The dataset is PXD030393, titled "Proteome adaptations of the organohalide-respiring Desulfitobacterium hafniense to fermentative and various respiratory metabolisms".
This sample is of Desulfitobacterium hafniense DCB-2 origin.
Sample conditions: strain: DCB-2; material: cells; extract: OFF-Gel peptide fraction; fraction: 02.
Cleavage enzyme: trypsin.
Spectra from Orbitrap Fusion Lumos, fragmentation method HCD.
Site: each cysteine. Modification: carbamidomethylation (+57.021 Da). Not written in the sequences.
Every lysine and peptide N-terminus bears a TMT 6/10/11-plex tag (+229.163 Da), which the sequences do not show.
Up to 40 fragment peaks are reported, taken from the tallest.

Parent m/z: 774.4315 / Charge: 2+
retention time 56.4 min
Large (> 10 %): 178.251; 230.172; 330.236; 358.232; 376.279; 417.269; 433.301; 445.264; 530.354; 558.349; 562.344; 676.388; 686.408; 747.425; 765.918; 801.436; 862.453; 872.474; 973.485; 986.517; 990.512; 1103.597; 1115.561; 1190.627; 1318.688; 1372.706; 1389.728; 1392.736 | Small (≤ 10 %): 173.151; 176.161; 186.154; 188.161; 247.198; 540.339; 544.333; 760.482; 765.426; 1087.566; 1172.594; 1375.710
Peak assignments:
- tag ion, 230.172
- b5, 801.436
- y5, 747.425
- b2, 445.264
- b1, 358.232
- y2, 433.301
- y9, 1190.627
- a1, 330.236
- y6, 862.453
- b3, 558.349
- y7, 990.512
- b4, 686.408
- y4, 676.388
- b7, 986.517
- b8, 1115.561
- a3, 530.354
- parent-17^2+, 765.918
- y3, 562.344
- y1, 376.279
- y8, 1103.597
- a2, 417.269
- b6, 872.474
- y7-17, 973.485
- parent-18^2+, 765.426
- b3-18, 540.339
- a8, 1087.566
- b9, 1172.594
- y3-18, 544.333
Possible sequences:
- QSIQDANEGK: 99%
Mass error: +8.2 ppm | Intensity explained: 83% | Source protein: Addiction module antitoxin, RelB/DinJ family (Dhaf_2025, B8FRE7) | Location: 69-78 | Protein's organism: Desulfitobacterium hafniense